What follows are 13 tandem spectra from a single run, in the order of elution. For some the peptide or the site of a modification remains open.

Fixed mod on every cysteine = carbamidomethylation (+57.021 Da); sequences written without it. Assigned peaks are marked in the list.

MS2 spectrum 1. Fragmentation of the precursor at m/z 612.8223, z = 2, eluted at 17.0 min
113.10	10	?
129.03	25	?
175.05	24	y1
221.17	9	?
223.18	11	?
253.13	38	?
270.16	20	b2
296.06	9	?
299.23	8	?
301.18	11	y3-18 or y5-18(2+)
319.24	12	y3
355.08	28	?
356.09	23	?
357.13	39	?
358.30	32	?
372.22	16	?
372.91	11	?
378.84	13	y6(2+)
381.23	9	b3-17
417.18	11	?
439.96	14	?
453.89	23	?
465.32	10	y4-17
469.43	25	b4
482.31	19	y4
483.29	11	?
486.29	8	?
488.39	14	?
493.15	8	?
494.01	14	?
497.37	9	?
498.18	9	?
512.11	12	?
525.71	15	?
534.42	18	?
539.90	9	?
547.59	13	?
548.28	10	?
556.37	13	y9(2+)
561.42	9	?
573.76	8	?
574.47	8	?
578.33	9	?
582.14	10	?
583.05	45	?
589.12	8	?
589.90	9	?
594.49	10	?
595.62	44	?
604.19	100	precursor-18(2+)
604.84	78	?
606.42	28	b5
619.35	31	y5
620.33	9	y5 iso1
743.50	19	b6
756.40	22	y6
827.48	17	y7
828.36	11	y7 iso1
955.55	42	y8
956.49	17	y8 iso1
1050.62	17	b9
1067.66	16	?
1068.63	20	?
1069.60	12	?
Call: LRQAHHYSGR (0.99)
PTMs: none
Molecular formula: C52H81N21O14
Theoretical neutral mass: 1223.6272 Da
Cleavages seen: 8 of 9
Observed mass: 1223.630 Da
Residues the ladder does not order: S8-G9

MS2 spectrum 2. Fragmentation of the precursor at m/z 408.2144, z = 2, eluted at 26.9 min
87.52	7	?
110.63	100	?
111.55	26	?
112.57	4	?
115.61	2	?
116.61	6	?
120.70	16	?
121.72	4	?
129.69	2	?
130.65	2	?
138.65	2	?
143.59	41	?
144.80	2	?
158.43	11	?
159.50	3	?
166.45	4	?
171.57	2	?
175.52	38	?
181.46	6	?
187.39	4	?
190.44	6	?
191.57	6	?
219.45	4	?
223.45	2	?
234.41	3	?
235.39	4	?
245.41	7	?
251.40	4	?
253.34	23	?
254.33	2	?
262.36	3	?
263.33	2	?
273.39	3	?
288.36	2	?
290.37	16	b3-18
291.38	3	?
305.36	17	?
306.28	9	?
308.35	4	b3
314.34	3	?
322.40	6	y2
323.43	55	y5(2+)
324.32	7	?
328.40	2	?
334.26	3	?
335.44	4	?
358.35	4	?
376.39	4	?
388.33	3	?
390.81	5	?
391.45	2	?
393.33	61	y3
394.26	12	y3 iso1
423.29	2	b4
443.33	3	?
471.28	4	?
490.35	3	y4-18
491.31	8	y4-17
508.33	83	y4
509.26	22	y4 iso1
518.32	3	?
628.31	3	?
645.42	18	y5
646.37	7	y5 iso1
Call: GLHDAFR (0.98)
PTMs: none
Molecular formula: C36H54N12O10
Theoretical neutral mass: 814.4086 Da
Cleavages seen: 4 of 6
Observed mass: 814.414 Da
Residues the ladder does not order: G1-L2, F6-R7

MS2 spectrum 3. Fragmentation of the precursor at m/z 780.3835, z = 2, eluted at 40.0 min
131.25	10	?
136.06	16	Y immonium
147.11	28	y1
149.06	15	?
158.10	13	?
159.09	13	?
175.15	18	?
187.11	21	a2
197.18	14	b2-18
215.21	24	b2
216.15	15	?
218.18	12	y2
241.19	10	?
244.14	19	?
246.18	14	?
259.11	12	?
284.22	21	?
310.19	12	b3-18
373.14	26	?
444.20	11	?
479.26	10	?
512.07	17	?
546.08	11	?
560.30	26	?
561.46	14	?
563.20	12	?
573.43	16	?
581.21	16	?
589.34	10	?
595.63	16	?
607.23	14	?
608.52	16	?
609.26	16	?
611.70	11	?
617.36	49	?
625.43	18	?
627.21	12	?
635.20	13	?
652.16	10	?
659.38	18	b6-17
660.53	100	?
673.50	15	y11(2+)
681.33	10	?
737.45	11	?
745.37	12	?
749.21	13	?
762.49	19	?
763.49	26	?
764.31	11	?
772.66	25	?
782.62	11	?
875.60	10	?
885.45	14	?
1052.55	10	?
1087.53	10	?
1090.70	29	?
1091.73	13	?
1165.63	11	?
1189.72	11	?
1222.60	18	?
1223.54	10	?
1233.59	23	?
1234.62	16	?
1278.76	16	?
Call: LTIPNHYCDDLAK (0.60)
Observed mass: 1558.752 Da

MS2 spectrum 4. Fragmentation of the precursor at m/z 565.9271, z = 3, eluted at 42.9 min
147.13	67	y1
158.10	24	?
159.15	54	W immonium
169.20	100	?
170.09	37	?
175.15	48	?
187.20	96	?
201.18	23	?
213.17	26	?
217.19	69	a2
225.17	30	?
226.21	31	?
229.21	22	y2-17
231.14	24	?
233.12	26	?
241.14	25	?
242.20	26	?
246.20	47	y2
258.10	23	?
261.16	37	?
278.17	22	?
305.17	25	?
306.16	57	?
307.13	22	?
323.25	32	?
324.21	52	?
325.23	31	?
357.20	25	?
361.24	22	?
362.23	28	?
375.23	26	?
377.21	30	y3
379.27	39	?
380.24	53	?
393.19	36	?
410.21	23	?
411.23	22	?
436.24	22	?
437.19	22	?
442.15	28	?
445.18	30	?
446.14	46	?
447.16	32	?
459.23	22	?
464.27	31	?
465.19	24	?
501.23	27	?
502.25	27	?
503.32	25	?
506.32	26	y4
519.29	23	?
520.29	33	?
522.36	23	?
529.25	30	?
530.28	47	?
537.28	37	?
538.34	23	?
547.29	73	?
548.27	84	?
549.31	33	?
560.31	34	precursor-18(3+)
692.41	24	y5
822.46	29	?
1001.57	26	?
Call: IMEEEDKEWEMVK (0.90)
PTMs: none
Molecular formula: C73H114N16O26S2
Theoretical neutral mass: 1694.7532 Da
Cleavages seen: 5 of 12
Observed mass: 1694.759 Da
Residues the ladder does not order: I1-E8

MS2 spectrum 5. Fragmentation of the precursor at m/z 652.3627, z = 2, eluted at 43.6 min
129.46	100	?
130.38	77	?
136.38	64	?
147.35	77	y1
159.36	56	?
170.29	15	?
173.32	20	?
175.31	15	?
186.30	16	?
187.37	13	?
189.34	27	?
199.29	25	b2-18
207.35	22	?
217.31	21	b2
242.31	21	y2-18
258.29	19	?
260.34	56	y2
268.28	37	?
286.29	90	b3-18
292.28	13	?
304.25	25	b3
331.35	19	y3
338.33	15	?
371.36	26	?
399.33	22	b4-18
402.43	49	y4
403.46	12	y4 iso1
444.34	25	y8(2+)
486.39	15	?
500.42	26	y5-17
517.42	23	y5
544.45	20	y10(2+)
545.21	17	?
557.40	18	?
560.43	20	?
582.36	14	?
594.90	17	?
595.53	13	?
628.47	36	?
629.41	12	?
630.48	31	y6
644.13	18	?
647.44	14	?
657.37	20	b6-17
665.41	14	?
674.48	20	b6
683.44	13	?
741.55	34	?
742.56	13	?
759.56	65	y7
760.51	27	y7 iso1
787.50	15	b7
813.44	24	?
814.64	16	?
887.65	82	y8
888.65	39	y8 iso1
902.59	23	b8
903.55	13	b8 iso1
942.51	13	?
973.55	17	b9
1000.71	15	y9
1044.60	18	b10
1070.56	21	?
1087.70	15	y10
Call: DTSIKEIDAALK (0.99)
PTMs: none
Molecular formula: C56H98N14O21
Theoretical neutral mass: 1302.7031 Da
Cleavages seen: 10 of 11
Observed mass: 1302.711 Da
Residues the ladder does not order: D1-T2

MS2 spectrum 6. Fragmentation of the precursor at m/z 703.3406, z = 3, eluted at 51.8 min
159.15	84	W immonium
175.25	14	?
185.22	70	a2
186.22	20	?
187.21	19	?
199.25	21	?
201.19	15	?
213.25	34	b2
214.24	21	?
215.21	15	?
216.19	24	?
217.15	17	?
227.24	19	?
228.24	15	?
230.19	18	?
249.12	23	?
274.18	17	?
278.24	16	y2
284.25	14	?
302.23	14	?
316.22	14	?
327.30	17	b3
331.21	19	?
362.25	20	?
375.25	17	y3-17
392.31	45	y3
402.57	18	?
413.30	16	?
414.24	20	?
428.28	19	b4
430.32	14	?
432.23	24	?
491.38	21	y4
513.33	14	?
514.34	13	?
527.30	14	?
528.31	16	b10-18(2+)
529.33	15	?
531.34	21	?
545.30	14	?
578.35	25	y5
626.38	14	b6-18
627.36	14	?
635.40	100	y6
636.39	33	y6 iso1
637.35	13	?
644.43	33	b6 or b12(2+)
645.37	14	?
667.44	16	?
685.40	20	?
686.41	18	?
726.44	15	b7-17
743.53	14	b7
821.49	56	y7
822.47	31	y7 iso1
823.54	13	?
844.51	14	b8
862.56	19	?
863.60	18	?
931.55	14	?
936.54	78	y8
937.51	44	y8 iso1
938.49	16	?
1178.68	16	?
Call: IVNTTDVTDNVDWGSVNMK (0.99)
PTMs: none
Molecular formula: C89H142N24O33S
Theoretical neutral mass: 2106.9892 Da
Cleavages seen: 12 of 18
Observed mass: 2107.000 Da
Residues the ladder does not order: I1-V2, T5-V7, D9-V11, M18-K19

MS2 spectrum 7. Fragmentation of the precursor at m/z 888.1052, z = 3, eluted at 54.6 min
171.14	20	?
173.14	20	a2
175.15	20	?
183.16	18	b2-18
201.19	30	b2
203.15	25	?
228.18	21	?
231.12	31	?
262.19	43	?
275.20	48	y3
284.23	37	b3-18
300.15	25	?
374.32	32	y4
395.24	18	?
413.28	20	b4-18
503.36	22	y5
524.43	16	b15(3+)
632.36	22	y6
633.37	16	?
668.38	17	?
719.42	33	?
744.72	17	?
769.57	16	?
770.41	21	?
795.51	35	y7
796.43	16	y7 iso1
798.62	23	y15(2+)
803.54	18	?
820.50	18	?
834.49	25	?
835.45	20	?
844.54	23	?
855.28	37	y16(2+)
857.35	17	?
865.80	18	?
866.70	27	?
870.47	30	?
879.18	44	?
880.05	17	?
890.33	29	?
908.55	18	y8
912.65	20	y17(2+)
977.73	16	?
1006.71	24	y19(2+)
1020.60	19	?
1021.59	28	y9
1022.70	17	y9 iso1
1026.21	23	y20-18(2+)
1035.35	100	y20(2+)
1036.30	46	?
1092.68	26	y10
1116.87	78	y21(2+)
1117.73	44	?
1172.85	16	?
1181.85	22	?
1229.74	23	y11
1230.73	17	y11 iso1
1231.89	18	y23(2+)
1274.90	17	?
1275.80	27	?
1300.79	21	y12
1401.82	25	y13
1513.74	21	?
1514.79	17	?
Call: ISTEYGGMDLGHTAHALIYEEVGAK (0.99)
PTMs: none
Molecular formula: C117H180N30O39S
Theoretical neutral mass: 2661.2745 Da
Cleavages seen: 18 of 24
Observed mass: 2661.294 Da
Residues the ladder does not order: I1-S2, T3-E4, G7-M8, G11-H12, G23-K25

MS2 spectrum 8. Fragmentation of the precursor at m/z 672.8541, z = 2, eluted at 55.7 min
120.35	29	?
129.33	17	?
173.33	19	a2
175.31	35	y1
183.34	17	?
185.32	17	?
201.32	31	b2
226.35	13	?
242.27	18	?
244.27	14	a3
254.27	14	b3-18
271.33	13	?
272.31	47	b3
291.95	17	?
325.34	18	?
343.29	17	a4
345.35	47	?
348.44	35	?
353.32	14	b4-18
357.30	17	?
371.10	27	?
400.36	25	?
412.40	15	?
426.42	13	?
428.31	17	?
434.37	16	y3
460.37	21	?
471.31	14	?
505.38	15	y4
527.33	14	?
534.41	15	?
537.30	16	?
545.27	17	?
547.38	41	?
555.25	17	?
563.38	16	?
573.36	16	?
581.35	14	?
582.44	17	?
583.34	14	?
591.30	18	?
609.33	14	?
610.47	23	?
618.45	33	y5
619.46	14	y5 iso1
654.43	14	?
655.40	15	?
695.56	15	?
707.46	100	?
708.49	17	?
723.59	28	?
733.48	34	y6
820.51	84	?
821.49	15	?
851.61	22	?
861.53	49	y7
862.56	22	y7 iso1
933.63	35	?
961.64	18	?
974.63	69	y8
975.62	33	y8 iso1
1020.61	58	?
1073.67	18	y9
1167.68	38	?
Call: EAAVLQDLAQMR (0.99)
PTMs: none
Molecular formula: C56H97N17O19S
Theoretical neutral mass: 1343.6867 Da
Cleavages seen: 9 of 11
Observed mass: 1343.694 Da
Residues the ladder does not order: E1-A2, Q10-M11

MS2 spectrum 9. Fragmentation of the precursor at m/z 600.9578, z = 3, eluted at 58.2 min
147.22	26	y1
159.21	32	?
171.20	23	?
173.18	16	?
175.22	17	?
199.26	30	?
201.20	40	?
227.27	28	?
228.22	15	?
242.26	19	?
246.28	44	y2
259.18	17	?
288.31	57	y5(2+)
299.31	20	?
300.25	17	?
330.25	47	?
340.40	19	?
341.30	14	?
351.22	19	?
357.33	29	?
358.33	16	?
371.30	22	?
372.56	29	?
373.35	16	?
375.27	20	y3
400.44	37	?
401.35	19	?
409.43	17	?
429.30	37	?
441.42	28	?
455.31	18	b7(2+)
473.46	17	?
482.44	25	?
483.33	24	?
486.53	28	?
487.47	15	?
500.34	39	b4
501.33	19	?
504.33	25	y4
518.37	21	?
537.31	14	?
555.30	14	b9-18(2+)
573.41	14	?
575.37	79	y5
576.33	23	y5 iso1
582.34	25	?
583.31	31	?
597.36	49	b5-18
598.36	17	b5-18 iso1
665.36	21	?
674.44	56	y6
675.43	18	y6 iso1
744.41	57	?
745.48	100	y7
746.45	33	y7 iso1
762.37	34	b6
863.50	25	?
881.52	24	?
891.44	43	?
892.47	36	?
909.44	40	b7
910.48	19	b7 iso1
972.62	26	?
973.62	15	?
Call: EDVRDM[Oxidation]FFAVAEEVK (0.99)
PTMs: oxidation on M6
Molecular formula: C79H121N19O27S
Theoretical neutral mass: 1799.8400 Da
Cleavages seen: 10 of 14
Observed mass: 1799.852 Da
Residues the ladder does not order: E1-R4, D5-M6

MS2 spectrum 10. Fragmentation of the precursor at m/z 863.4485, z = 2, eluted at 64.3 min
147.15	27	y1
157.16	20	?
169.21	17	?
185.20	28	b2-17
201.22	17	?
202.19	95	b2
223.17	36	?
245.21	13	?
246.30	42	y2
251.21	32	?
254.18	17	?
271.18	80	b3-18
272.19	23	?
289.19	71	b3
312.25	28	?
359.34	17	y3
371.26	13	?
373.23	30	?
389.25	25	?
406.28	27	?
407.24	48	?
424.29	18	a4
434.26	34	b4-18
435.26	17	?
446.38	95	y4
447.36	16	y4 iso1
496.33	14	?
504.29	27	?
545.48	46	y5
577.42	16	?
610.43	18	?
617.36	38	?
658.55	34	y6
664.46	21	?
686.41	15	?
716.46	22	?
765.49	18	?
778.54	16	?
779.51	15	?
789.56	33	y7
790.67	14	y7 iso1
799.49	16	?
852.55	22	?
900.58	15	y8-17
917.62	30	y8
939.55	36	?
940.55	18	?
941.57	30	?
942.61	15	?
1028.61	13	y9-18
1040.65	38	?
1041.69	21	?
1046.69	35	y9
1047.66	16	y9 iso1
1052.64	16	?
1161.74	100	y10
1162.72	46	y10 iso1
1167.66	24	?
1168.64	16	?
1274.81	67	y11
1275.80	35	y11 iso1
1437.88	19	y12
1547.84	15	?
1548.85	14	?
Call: SNSYLDEQMLVSIVK (0.99)
PTMs: none
Molecular formula: C75H124N18O26S
Theoretical neutral mass: 1724.8655 Da
Cleavages seen: 13 of 14
Observed mass: 1724.882 Da
Residues the ladder does not order: S1-N2

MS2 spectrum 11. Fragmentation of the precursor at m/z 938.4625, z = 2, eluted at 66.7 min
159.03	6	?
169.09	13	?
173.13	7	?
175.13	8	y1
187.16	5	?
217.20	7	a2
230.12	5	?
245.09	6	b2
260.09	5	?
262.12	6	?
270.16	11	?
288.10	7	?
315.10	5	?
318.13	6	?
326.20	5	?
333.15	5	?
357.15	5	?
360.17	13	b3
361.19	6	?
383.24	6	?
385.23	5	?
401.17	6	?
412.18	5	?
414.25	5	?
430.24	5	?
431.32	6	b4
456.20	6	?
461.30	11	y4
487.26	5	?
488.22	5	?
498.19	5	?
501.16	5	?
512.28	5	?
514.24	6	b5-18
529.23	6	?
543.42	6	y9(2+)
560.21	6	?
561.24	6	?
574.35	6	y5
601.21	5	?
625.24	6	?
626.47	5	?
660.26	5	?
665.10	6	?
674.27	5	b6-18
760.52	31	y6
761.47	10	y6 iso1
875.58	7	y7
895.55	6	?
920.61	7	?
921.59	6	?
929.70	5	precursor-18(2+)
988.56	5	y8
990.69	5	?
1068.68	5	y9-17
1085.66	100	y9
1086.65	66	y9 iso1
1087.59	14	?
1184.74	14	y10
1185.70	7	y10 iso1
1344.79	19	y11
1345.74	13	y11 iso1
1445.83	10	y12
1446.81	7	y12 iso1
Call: LMDATCVPLDWIGQTR (0.99)
PTMs: only the fixed ones
Molecular formula: C81H130N22O25S2
Theoretical neutral mass: 1874.9019 Da
Cleavages seen: 12 of 15
Observed mass: 1874.910 Da
Residues the ladder does not order: L1-M2, G13-T15

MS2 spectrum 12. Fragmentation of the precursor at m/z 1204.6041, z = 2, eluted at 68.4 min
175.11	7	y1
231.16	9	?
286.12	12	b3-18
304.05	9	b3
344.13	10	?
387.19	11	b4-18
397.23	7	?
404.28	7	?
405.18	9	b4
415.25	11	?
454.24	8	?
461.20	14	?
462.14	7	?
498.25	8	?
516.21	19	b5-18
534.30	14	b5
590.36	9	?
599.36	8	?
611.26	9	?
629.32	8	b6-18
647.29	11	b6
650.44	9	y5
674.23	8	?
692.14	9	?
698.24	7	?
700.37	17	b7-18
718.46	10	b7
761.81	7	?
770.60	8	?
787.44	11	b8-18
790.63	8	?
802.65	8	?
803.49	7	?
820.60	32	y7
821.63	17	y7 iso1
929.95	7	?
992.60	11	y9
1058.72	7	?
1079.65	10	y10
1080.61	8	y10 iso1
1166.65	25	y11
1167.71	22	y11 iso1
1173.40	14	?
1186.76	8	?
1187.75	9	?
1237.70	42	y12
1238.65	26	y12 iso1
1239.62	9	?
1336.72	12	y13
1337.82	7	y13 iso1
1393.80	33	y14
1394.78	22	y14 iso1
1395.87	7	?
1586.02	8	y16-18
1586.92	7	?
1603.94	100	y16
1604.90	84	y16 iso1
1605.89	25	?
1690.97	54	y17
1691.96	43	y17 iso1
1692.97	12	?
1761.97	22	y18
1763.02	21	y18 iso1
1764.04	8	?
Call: TSDTELASPLGVASSGDGINTLFR (0.99)
PTMs: none
Molecular formula: C102H166N28O39
Theoretical neutral mass: 2407.1867 Da
Cleavages seen: 15 of 23
Observed mass: 2407.194 Da
Residues the ladder does not order: T1-D3, P9-L10, G16-D17, G18-I19, N20-F23

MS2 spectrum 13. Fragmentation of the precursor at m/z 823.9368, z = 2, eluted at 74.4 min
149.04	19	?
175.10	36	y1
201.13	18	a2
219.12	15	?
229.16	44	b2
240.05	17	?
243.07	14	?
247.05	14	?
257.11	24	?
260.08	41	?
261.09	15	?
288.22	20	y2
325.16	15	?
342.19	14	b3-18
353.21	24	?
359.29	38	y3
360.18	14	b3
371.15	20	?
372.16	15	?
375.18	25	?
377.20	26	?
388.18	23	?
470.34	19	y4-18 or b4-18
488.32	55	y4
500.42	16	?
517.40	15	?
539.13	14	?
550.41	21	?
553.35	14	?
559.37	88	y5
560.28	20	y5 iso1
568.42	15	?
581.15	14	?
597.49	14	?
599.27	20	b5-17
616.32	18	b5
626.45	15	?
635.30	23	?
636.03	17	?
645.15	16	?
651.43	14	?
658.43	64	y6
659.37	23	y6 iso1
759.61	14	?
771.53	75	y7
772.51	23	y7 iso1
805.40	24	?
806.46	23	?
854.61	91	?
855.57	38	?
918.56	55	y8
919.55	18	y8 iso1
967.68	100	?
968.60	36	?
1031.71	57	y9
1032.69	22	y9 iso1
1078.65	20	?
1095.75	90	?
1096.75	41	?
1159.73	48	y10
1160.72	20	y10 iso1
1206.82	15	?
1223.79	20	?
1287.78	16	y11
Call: LDMQQLM[Oxidation]LVAEALR (0.99)
PTMs: oxidation on M7
Molecular formula: C70H123N19O22S2
Theoretical neutral mass: 1645.8531 Da
Cleavages seen: 12 of 13
Observed mass: 1645.859 Da
Residues the ladder does not order: L1-D2

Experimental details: The sample comes from Trypanosoma brucei. The sample: strain: procyclic form 29-13; material: mitochondrial extract; extract: streptavidin pulldown of biotinylated proteins; genotype: RESC8-TurboID, RESC14 RNAi. Proteins were subjected to digestion with trypsin. For these measurements the instrument was Orbitrap Fusion Lumos and fragmentation was done by HCD. Low-resolution MS/MS; allow 0.5 m/z on fragment masses.